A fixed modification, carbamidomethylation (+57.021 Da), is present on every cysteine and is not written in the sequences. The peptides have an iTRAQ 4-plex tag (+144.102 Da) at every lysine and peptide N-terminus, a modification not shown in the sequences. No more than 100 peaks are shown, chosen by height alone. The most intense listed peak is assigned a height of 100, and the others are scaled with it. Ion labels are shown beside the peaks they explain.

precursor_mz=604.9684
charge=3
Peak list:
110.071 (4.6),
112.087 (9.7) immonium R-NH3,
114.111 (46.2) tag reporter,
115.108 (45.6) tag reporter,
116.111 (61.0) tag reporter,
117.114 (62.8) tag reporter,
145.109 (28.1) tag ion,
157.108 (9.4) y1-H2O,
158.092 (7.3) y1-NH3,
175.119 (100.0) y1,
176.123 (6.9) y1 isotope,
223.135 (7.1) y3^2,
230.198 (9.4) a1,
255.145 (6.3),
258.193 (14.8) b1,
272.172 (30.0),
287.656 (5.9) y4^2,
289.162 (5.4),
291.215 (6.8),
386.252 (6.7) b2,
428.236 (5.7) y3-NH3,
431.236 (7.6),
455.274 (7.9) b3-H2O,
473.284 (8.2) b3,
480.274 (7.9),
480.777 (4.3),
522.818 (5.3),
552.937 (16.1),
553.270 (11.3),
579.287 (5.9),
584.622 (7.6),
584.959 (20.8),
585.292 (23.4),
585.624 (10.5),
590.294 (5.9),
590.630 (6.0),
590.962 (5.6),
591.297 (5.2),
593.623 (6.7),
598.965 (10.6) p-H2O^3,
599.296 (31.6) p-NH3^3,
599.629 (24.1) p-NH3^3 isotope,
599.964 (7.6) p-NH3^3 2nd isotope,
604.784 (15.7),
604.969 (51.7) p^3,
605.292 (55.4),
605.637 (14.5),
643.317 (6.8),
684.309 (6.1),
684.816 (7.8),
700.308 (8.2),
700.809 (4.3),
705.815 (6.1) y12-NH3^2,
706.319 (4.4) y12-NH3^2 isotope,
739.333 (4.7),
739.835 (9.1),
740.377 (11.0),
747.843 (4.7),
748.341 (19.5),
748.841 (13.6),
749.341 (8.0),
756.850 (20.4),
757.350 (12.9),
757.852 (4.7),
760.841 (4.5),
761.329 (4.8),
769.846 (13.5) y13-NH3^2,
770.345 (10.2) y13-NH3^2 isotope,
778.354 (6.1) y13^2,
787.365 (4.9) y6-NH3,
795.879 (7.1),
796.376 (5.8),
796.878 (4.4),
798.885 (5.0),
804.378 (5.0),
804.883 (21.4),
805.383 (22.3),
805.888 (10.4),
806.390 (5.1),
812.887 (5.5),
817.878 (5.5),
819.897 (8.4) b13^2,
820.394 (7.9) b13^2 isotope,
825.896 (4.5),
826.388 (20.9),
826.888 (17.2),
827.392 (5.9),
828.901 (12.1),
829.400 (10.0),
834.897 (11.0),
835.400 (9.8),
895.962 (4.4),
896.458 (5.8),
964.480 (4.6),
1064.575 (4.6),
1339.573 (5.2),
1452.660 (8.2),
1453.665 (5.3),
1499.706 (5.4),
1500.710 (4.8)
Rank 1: LQSIGTENTEENRR with a sodium ion in place of a proton (+21.982 Da) (unlocalised) (prob. 90%)
Neutral mass: 1811.883 Da

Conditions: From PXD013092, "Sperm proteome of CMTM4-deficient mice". Taxon: Mus musculus. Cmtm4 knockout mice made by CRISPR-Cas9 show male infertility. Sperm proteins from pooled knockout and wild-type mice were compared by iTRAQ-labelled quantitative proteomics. Sample details: material: sperm; itraq mix: Cmtm4 knockout and wild type. The proteins were cleaved with trypsin. Mass spectrometer used: Q Exactive.